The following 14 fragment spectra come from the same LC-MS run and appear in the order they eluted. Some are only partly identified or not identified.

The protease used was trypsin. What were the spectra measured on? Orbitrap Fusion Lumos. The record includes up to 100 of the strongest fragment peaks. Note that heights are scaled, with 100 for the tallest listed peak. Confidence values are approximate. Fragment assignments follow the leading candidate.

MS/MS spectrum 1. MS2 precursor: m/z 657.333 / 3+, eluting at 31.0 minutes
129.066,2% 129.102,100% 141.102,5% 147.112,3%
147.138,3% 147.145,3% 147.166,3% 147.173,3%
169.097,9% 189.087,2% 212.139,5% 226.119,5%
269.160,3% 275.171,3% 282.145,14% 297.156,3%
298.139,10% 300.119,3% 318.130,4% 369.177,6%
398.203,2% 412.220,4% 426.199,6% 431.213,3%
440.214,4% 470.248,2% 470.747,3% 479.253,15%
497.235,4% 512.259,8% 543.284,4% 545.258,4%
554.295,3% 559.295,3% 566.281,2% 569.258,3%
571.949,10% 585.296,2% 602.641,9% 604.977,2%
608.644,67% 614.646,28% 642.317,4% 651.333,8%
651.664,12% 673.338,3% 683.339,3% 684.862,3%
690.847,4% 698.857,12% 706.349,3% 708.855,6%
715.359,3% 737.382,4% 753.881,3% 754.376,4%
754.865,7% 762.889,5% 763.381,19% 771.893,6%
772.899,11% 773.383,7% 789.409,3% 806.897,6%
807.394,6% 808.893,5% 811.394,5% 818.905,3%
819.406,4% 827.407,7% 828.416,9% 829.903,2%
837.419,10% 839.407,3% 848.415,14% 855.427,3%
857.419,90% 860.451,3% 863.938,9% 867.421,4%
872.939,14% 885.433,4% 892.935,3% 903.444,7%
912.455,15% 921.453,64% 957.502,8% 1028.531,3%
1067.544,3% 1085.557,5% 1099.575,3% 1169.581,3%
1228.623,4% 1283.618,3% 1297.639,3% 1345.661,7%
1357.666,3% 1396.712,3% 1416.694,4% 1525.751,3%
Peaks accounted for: nothing assigned
Peptide: no confident match

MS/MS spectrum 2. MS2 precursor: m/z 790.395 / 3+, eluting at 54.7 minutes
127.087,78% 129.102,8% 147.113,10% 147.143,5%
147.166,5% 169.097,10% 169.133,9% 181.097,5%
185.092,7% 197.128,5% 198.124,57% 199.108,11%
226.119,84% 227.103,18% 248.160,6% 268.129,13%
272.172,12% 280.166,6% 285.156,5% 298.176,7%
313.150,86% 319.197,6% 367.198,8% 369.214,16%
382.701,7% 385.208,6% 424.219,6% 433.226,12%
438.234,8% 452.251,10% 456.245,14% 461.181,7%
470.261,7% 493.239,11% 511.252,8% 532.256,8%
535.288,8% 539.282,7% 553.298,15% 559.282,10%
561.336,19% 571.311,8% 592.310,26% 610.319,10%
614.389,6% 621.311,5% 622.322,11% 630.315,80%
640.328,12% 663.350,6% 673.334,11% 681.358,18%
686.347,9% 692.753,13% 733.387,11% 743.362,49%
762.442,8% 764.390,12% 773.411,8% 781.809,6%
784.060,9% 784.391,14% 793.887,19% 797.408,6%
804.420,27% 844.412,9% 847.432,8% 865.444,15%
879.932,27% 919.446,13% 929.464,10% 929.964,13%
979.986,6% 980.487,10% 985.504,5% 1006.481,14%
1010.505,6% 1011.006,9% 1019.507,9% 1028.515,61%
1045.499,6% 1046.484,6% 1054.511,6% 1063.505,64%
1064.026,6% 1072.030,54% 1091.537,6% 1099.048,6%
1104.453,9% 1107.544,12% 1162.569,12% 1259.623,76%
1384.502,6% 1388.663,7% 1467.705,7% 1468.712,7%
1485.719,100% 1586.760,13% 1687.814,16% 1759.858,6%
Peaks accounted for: nothing assigned
Peptide: no confident match

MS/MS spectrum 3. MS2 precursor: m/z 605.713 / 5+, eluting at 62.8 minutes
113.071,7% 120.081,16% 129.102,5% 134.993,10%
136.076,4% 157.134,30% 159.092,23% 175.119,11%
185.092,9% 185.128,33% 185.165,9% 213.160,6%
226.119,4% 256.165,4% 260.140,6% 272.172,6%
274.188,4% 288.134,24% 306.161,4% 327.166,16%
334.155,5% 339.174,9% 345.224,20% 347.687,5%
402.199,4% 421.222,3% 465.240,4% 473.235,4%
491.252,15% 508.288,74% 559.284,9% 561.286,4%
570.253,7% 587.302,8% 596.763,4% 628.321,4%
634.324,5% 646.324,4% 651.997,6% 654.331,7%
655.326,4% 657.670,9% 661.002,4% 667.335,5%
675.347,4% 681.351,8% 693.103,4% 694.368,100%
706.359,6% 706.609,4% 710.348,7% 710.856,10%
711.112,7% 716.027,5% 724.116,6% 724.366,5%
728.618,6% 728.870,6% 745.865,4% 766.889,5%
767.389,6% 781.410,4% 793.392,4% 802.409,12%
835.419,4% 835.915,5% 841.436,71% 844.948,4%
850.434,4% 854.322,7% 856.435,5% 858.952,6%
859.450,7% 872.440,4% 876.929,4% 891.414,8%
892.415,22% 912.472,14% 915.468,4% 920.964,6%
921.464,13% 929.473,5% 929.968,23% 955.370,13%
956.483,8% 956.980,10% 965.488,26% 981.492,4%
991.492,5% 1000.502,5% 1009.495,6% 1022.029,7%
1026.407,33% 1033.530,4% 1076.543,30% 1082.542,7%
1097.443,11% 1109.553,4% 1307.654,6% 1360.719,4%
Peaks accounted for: nothing assigned
Peptide: not identified

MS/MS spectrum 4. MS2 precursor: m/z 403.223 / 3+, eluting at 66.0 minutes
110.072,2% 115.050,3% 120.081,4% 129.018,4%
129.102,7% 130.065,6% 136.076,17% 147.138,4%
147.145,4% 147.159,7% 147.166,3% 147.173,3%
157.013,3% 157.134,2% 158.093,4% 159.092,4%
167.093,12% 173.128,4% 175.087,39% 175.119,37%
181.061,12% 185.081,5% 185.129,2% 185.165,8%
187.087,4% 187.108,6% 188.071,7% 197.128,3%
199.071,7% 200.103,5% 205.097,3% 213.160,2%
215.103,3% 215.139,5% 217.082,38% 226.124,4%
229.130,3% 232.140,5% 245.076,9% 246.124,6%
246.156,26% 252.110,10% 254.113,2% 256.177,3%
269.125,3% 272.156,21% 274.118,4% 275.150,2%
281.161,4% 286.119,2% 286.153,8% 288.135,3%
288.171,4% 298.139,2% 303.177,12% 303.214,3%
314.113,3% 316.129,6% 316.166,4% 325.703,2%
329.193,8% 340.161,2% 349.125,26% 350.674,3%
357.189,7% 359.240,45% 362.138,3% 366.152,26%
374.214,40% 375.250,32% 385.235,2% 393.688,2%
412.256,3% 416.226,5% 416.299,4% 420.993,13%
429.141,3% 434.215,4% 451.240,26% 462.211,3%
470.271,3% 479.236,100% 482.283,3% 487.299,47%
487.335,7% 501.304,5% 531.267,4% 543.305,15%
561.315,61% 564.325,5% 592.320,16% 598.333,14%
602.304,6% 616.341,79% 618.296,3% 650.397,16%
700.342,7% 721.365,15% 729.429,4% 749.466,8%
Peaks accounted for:
y1 +R: 175.119
y2 +Q: 303.177
y3 +A: 374.214
y4 +I: 487.299
y5 +E: 616.341
y6 +L: 729.429
b2 +[Carbamidomethyl]-HG: 252.110
b3 +N: 366.152
b4 +I: 479.236
b5 +L: 592.320
b6 +E: 721.365
y1-NH3: 158.093
y2-NH3: 286.153
y3-NH3: 357.189
y4-NH3: 470.271
y5-H2O: 598.333
b3-NH3: 349.125
b4-NH3: 462.211
a1: 167.093
a4: 451.240
a5: 564.325
internal IA-CO: 157.134
internal IA: 185.129
internal AQ: 200.103
imm(H): 110.072
Peptide: [Carbamidomethyl]-HGNILEIAQR
Match confidence: tentative
Other contenders: H[Carbamidomethyl]GNILEIAQR - doubtful
The peaks do not settle the modification site.

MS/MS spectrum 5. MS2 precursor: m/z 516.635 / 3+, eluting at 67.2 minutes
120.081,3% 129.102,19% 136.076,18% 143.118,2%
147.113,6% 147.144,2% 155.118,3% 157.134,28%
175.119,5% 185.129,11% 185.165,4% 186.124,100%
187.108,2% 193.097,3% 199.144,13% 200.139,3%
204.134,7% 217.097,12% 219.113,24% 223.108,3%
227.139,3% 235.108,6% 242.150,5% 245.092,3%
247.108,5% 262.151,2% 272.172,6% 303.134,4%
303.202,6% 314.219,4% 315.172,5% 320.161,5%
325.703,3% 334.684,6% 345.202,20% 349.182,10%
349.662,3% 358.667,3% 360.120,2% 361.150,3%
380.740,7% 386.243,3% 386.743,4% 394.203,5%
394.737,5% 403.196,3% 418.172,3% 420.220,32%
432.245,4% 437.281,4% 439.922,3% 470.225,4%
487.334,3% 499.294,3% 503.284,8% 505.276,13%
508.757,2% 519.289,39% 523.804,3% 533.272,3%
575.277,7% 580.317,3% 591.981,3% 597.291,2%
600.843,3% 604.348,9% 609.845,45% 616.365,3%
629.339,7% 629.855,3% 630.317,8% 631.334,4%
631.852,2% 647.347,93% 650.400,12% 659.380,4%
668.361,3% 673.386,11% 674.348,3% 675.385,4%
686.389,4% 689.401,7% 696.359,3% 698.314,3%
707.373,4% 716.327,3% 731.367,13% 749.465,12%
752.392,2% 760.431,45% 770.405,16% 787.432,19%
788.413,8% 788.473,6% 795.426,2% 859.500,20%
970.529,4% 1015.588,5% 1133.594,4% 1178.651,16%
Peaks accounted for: nothing assigned
Peptide: none found

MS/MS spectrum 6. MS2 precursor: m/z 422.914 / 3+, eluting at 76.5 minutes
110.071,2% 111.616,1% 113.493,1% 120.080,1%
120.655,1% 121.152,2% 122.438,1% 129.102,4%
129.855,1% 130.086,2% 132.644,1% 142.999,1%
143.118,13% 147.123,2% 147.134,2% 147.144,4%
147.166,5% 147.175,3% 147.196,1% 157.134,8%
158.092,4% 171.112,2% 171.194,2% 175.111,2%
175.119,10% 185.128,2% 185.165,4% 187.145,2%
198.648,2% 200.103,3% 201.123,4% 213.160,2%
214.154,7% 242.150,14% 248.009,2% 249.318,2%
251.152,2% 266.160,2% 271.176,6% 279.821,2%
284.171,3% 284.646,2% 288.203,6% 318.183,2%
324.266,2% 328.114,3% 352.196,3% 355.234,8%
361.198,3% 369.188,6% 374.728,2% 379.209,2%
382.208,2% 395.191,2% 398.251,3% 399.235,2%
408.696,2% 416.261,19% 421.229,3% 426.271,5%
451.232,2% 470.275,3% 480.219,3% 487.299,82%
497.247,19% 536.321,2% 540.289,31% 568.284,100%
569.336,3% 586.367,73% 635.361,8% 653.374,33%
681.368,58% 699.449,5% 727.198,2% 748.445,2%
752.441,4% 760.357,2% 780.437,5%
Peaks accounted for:
y1 +R: 175.119
y2 +L: 288.203
y3 +Q: 416.261
y4 +A: 487.299
y5 +V: 586.367
y6 +I: 699.449
b3 +[Delta:H(2)C(2)]-RAD: 369.188
b5 +AG: 497.247
b6 +A: 568.284
b6++: 284.646
b7 +I: 681.368
b8 +V: 780.437
y1-NH3: 158.092
y2-NH3: 271.176
y3-H2O: 398.251
y3-NH3: 399.235
y4-NH3: 470.275
y5-NH3: 569.336
b5-NH3: 480.219
b8-NH3++: 382.208
a6: 540.289
a7: 653.374
a8: 752.441
internal VA-CO: 143.118
internal AI-CO: 157.134
internal VA: 171.112
internal AI: 185.128
internal IV-CO: 185.165
internal AQ: 200.103
internal IV: 213.160
internal QL-CO: 214.154
internal QL: 242.150
internal AIVA: 355.234
Peptide: [Delta:H(2)C(2)]-RADAGAIVAQLR
Match confidence: leaning
Other contenders: none close

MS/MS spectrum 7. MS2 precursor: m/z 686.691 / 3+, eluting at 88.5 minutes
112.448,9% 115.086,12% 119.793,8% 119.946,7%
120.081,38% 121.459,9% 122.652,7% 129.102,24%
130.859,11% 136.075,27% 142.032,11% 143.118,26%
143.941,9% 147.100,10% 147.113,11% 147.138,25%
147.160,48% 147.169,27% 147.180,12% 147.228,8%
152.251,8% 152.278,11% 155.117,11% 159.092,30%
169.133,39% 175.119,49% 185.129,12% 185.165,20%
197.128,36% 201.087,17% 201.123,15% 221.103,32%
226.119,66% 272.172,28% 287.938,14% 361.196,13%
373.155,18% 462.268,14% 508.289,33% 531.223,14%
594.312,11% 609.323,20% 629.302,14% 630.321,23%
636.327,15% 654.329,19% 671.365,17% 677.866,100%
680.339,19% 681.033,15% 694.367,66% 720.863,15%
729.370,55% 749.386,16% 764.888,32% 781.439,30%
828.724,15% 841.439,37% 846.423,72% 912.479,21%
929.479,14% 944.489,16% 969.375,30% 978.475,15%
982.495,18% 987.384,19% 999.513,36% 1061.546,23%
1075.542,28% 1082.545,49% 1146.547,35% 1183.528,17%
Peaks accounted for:
y1 +R: 175.119
y6: 781.439
y12++: 729.370
y13++ +A: 764.888
y14++ +Y: 846.423
y16++ +PV: 944.489
y12-NH3++: 720.863
b12-H2O++: 630.321
a2: 143.118
imm(Y): 136.075
imm(W): 159.092
Peptide: GIPVYAPDNVNHPLWVE[Dehydrated]R
Match confidence: doubtful
Other contenders: none close

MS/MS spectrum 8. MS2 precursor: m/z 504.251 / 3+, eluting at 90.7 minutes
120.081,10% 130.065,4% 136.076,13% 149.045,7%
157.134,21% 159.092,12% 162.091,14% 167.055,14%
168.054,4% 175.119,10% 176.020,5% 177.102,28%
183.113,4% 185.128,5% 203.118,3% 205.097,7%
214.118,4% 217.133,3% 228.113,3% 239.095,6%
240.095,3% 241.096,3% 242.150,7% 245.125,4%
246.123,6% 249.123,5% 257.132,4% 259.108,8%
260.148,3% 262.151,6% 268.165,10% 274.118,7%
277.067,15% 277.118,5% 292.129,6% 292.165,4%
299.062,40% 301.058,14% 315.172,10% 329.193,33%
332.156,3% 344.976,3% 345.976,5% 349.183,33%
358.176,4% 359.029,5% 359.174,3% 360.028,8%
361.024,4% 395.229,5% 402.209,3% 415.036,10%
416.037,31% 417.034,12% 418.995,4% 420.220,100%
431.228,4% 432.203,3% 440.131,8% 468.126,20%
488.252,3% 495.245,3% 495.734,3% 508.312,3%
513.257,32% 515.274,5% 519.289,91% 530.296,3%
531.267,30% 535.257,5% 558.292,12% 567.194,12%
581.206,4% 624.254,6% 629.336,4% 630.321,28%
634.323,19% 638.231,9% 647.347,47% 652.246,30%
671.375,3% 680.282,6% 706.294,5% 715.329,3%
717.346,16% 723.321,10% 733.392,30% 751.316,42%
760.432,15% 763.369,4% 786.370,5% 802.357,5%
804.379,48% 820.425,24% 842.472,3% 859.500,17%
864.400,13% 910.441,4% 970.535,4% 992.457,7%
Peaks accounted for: nothing assigned
Peptide: unknown

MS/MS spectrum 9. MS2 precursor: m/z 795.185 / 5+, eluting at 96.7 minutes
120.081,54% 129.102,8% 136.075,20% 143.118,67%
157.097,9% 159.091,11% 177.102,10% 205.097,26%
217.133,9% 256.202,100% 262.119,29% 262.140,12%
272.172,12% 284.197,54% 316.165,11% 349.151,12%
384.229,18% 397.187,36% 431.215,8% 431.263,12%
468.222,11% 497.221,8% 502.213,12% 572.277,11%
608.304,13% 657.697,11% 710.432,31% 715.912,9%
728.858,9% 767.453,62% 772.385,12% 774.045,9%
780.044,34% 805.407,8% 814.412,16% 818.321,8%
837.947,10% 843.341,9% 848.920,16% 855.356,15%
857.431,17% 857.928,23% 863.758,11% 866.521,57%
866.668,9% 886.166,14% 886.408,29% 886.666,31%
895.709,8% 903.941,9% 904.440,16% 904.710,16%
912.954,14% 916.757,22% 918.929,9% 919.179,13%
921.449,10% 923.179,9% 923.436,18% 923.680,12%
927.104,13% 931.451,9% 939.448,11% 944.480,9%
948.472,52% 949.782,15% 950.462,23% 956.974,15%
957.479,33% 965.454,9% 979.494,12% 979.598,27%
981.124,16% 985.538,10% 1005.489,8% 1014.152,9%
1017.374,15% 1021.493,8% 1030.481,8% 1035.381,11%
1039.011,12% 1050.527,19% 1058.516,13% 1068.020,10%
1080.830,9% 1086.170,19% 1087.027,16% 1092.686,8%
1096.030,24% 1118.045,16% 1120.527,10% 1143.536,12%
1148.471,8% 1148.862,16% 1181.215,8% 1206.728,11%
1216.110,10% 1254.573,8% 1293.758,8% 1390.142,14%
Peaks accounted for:
y2 +PR: 272.172
y6: 710.432
y7 +G: 767.453
y7++: 384.229
y8 +V: 866.521
y9 +I: 979.598
y10 +L: 1092.686
y11 +N: 1206.728
y12 +S: 1293.758
y13++ +H: 715.912
y15++ +ED: 837.947
y18++ +YFD: 1050.527
y25+++: 981.124
y26+++ +V: 1014.152
y28+++ +SE: 1086.170
y30+++ +ST: 1148.862
y31+++ +P: 1181.215
b2 +[Carbamidomethyl]-II: 284.197
b3 +F: 431.263
a1: 143.118
a2: 256.202
internal PSTSE: 502.213
imm(F): 120.081
imm(Y): 136.075
Peptide: [Carbamidomethyl]-IIFPSTSEVYGMC[Carbamidomethyl]SDKYFDEDHSNLIVGPVNKPR
Match confidence: leaning
Other contenders: none close

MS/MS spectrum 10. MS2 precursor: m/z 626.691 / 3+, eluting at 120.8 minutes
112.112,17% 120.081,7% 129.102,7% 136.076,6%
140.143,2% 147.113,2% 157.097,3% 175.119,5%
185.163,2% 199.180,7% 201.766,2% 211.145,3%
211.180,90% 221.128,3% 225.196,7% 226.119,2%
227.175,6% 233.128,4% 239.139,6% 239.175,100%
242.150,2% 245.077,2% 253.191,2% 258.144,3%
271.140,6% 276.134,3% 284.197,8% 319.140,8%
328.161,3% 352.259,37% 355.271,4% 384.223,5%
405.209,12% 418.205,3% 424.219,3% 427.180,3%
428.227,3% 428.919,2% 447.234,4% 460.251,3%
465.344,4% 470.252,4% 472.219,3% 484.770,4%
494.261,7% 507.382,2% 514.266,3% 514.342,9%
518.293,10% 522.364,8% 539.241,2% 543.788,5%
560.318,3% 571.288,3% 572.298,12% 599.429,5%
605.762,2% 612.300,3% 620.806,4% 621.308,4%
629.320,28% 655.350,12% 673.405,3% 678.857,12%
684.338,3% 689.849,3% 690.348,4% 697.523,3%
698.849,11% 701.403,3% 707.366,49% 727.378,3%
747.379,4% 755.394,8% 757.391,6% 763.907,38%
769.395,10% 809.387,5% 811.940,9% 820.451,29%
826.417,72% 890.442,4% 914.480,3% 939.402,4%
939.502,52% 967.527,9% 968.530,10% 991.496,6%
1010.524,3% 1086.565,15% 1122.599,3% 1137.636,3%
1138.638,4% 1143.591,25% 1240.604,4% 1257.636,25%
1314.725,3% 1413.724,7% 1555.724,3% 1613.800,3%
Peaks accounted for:
y1 +R: 175.119
y3 +TE: 405.209
y4 +L: 518.293
y5 +H: 655.350
y6 +N: 769.395
y7 +G: 826.417
y8 +I: 939.502
y8++: 470.252
y9 +F: 1086.565
y9++: 543.788
y10 +G: 1143.591
y10++: 572.298
y11 +N: 1257.636
y11++: 629.320
y12++ +V: 678.857
y13 +G: 1413.724
y13++: 707.366
y14++ +L: 763.907
y15++ +I: 820.451
b2 +[Delta:H(2)C(2)]-VL: 239.175
b3 +I: 352.259
b4 +L: 465.344
b5 +G: 522.364
y7-NH3: 809.387
y11-NH3: 1240.604
y11-NH3++: 620.806
y13-NH3++: 698.849
y14-NH3++: 755.394
y15-NH3++: 811.940
a2: 211.180
internal GV-CO: 129.102
internal GV: 157.097
internal LI-CO: 199.180
internal LI: 227.175
internal GVN: 271.140
internal ILG: 284.197
internal NGF: 319.140
internal GVNG: 328.161
internal LGVN: 384.223
internal VNGF: 418.205
imm(F): 120.081
y11-NH3++ isotope: 621.308
Peptide: [Delta:H(2)C(2)]-VLILGVNGFIGNHLTER
Match confidence: fairly confident
Other contenders: none close
Calculated mass: 1877.0523 Da
Intensity explained: 77%
Bond coverage: 14 of 16

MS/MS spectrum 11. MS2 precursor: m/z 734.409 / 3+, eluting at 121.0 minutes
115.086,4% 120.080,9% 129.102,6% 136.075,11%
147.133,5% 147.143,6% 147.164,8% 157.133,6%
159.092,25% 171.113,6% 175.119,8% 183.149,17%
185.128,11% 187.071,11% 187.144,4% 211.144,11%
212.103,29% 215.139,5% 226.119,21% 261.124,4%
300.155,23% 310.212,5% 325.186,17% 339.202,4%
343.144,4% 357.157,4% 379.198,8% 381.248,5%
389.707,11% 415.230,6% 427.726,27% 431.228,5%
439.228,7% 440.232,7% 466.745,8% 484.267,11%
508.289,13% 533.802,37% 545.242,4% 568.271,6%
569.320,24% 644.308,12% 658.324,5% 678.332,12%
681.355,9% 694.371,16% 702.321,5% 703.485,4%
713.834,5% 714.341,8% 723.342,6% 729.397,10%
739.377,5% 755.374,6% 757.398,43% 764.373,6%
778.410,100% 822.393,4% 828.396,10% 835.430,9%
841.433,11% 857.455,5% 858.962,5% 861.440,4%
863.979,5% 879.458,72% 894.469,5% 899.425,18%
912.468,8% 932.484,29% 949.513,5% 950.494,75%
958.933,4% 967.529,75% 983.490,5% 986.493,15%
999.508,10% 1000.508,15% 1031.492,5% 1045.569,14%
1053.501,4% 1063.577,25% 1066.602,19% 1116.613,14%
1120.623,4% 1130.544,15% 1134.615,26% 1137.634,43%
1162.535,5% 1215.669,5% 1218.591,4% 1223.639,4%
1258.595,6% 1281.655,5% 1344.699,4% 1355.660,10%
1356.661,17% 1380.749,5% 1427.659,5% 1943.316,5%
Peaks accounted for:
y1 +R: 175.119
y3 +YT: 439.228
y4 +E: 568.271
y5 +I: 681.355
y6 +P: 778.410
y6++: 389.707
y7 +T: 879.458
y7++: 440.232
y8 +A: 950.494
y9 +I: 1063.577
y10 +A: 1134.615
b1 +[Acetyl]-K: 171.113
b4 +C[Carbamidomethyl]DV: 545.242
b5 +V: 644.308
b6 +L: 757.398
b6++: 379.198
b7++ +P: 427.726
b8 +L: 967.529
b8++: 484.267
b9 +V: 1066.602
b9++: 533.802
b10 +A: 1137.634
b10++: 569.320
y7-H2O: 861.440
y7-H2O++: 431.228
y8-H2O: 932.484
y8-H2O++: 466.745
y9-H2O: 1045.569
y10-H2O: 1116.613
y11-H2O: 1215.669
b6-H2O: 739.377
b8-H2O: 949.513
a6: 729.397
internal AI-CO: 157.133
internal LP-CO: 183.149
internal AI: 185.128
internal LP: 211.144
internal VLP: 310.212
internal PLVA: 381.248
imm(Y): 136.075
Peptide: [Acetyl]-KC[Carbamidomethyl]DVVLPLVAIATPIEYTR via the M+1 peak
Match confidence: fairly confident
Other contenders: K[Acetyl]C[Carbamidomethyl]DVVLPLVAIATPIEYTR via the M+1 peak - doubtful
The peaks do not settle the modification site.
Calculated mass: 2199.1973 Da
Intensity explained: 62%
Bond coverage: 15 of 18

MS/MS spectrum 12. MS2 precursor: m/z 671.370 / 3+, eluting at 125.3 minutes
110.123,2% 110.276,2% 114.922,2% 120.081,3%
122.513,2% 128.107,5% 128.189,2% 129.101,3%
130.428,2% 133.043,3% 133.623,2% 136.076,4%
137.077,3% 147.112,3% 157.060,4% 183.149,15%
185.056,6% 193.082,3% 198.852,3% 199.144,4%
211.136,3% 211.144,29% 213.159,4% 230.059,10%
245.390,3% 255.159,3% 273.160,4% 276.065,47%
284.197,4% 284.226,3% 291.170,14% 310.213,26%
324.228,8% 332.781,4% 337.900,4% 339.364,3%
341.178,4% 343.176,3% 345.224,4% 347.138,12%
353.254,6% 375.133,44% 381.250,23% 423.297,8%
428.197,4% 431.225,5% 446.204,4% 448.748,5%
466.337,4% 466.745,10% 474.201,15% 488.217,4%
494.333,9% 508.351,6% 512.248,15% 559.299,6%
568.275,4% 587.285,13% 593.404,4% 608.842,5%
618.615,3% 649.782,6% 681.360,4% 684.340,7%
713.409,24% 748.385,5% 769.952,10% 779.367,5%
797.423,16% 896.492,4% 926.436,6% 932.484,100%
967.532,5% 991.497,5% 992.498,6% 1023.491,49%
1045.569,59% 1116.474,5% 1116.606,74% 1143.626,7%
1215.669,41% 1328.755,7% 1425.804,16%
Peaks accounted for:
y4: 568.275
y5 +I: 681.360
y5++: 341.178
y7++ +T[Dehydrated]P: 431.225
y8 +A: 932.484
y8++: 466.745
y9 +I: 1045.569
y10 +A: 1116.606
y11 +V: 1215.669
y12 +L: 1328.755
y13 +P: 1425.804
y13++: 713.409
y14++ +L: 769.952
b2 +C[Carbamidomethyl]D: 276.065
b3 +V: 375.133
b4 +V: 474.201
b5 +L: 587.285
b6 +P: 684.340
b7 +L: 797.423
b8 +V: 896.492
b9 +A: 967.532
a1: 133.043
a3: 347.138
a4: 446.204
internal LP-CO: 183.149
internal VV: 199.144
internal LP: 211.144
internal VL: 213.159
internal LVA: 284.197
internal VLP: 310.213
internal LPL: 324.228
internal PLVA: 381.250
internal VLPL: 423.297
internal PLVAI: 494.333
imm(Y): 136.076
Peptide: C[Carbamidomethyl]DVVLPLVAIAT[Dehydrated]PIEYTR
Match confidence: fairly confident
Other contenders: none close
Calculated mass: 2011.0812 Da
Intensity explained: 72%
Bond coverage: 12 of 17

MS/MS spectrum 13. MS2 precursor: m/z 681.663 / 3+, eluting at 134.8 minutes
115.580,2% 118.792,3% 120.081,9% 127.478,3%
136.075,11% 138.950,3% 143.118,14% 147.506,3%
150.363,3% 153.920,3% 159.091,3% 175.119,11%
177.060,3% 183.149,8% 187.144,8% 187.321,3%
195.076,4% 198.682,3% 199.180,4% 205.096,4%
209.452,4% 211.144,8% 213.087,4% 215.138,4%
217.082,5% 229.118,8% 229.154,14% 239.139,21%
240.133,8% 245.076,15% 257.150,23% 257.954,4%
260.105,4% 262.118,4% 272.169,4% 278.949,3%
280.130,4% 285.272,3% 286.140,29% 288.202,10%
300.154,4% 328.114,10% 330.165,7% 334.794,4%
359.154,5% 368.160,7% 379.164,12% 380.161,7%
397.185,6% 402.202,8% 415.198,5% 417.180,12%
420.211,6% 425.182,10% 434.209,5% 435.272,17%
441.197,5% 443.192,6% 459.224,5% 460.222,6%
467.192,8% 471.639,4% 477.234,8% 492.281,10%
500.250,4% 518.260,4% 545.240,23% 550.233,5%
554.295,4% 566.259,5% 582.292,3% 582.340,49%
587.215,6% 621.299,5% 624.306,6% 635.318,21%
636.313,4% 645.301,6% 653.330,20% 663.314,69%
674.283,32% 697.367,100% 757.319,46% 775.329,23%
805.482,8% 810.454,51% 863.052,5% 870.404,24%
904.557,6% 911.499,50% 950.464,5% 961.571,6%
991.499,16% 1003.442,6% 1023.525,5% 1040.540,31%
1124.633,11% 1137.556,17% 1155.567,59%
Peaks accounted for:
y1 +R: 175.119
y2 +L: 288.202
y3 +F: 435.272
y4 +F: 582.340
y5 +D: 697.367
y6 +L: 810.454
y7 +T: 911.499
y8 +E: 1040.540
y9 +D: 1155.567
b2 +[Carbamidomethyl]-ID: 286.140
b3 +M: 417.180
b4 +Q: 545.240
b5 +E: 674.283
b6 +T: 775.329
b8 +ID: 1003.442
y9-H2O: 1137.556
b6-H2O: 757.319
b7-H2O: 870.404
a1: 143.118
internal TI-CO: 187.144
internal TI: 215.138
internal DE-CO: 217.082
internal ID: 229.118
internal DE: 245.076
internal MQ: 260.105
internal TID: 330.165
internal QET: 359.154
internal TLDF: 477.234
imm(F): 120.081
Peptide: [Carbamidomethyl]-IDMQETIDETLDFFLR
Match confidence: leaning
Other contenders: ID[Carbamidomethyl]MQETIDETLDFFLR - doubtful
The peaks do not settle the modification site.

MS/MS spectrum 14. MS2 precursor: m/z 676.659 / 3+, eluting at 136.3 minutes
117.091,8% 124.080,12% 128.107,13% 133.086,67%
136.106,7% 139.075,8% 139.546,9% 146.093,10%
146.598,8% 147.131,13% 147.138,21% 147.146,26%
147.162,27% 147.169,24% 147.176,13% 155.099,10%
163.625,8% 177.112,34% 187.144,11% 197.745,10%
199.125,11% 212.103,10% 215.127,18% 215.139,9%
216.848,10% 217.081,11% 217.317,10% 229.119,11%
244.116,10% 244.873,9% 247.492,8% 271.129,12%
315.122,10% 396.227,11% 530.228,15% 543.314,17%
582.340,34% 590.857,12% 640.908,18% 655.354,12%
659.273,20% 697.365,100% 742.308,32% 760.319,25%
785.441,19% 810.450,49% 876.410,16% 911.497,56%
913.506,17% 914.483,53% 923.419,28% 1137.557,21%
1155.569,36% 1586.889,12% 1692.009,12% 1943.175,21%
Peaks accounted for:
y4: 582.340
y5 +D: 697.365
y6 +L: 810.450
y7 +T: 911.497
y9 +DE: 1155.569
b2 +[Acetyl]-ID: 271.129
b4 +MQ: 530.228
b5 +E: 659.273
b6 +T: 760.319
y9-H2O: 1137.557
b6-H2O: 742.308
a1: 128.107
Peptide: [Acetyl]-IDMQETIDETLDFFLR
Match confidence: fairly confident
Other contenders: none close
Calculated mass: 2026.9558 Da
Intensity explained: 37%
Bond coverage: 9 of 15